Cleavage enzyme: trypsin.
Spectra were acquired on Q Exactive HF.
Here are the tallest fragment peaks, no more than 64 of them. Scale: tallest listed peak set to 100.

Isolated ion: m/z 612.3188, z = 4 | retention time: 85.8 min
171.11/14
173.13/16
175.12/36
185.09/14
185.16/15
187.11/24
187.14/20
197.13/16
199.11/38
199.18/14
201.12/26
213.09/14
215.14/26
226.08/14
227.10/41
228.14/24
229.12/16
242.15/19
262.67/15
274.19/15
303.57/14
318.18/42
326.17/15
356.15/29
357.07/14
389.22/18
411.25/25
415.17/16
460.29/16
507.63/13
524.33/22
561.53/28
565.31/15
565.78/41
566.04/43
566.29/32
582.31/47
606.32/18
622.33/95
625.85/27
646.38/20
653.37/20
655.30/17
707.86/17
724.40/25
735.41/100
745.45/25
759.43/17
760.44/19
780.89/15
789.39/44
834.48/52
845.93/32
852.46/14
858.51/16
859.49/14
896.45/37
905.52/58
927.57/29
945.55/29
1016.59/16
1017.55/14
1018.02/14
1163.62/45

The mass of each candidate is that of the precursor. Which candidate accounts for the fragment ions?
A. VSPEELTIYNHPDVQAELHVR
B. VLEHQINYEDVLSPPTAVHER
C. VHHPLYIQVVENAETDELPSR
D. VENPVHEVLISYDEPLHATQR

The answer is VSPEELTIYNHPDVQAELHVR, option A.

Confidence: probable, 90%
Identified fragments: y1+ = 175.12 | b2+ = 187.11 | y4++ = 262.67 | y2+ = 274.19 | y5-H2O++ = 318.18 | PEE internal = 356.15 | y3+ = 411.25 | YNH internal = 415.17 | y4+ = 524.33 | y19++++ = 565.78 | y10++ = 582.31 | y5+ = 653.37 | y12++ = 707.86 | y6+ = 724.40 | y13-NH3++ = 780.89 | y13++ = 789.39 | y14++ = 845.93 | y7+ = 852.46 | y15++ = 896.45 | y10+ = 1163.62
Probably mixed in: QNDQVSFASLVEELKK/3 at m/z 612.32, with y5+ = 646.38 | y6+ = 745.45 | y8+ = 945.55 | y9+ = 1016.59